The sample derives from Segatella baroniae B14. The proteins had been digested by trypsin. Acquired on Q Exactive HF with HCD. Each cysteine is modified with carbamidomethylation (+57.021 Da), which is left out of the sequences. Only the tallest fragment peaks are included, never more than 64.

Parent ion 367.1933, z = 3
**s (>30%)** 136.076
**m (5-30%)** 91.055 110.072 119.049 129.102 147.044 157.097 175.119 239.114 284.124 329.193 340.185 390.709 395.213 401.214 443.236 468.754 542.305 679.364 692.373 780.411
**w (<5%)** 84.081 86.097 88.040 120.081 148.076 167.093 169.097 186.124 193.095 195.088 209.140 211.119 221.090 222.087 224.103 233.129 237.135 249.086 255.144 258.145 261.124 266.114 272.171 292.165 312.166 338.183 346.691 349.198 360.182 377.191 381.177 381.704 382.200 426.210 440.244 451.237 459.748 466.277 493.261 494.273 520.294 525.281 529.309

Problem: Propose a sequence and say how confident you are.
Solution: YGVTHVNGPR, probability 99%

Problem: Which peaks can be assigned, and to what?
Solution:
mz,ion
175.12,y1
272.17,y2
329.19,y3
443.24,y4
542.31,y5
679.36,y6
340.19,y6^2
780.41,y7
390.71,y7^2
440.24,y8^2
468.75,y9^2
221.09,b2
255.14,y2-NH3
312.17,y3-NH3
426.21,y4-NH3
525.28,y5-NH3
381.70,y7-H2O^2
382.20,y7-NH3^2
459.75,y9-H2O^2
377.19,b7-H2O^2
193.10,a2
292.17,a3
129.10,internal GV-CO
157.10,internal GV
209.14,internal HV-CO
211.12,internal TH-CO
237.14,internal HV
239.11,internal TH
258.15,internal GVT
338.18,internal VTH
110.07,immonium H
136.08,immonium Y